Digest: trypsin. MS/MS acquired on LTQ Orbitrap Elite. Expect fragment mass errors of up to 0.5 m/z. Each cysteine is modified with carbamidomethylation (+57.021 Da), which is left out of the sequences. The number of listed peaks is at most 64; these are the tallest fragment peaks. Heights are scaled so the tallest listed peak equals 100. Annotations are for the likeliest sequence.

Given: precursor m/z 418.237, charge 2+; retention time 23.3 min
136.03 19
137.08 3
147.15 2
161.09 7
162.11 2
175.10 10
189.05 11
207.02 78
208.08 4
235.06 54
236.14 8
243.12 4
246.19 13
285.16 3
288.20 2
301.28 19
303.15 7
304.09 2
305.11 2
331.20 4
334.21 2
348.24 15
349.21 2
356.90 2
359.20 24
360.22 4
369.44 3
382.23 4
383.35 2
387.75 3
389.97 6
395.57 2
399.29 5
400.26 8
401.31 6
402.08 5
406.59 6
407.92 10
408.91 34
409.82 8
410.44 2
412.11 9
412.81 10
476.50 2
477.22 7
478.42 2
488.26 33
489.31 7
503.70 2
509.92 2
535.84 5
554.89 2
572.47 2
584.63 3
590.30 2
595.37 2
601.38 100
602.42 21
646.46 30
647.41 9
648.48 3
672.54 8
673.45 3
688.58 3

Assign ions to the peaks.
175.10 = y1, 246.19 = y2, 359.20 = y3, 488.26 = y4, 601.38 = y5, 301.28 = y5++, 235.06 = b2, 348.24 = b3, 477.22 = b4, 590.30 = b5, 207.02 = a2, 408.91 = prec-H2O++, 360.22 = y3 isotope, 478.42 = b4 isotope, 489.31 = y4 isotope, 602.42 = y5 isotope

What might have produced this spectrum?
YALELAR (prob. 99%)

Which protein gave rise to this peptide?
L-threonine 3-dehydrogenase, mitochondrial (Tb06.5F5.290, Q583Q5), residues 113 to 119.

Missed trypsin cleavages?
No, none.

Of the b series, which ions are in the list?
b2, b3, b4 and b5.

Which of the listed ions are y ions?
y1, y2, y3, y4 and y5.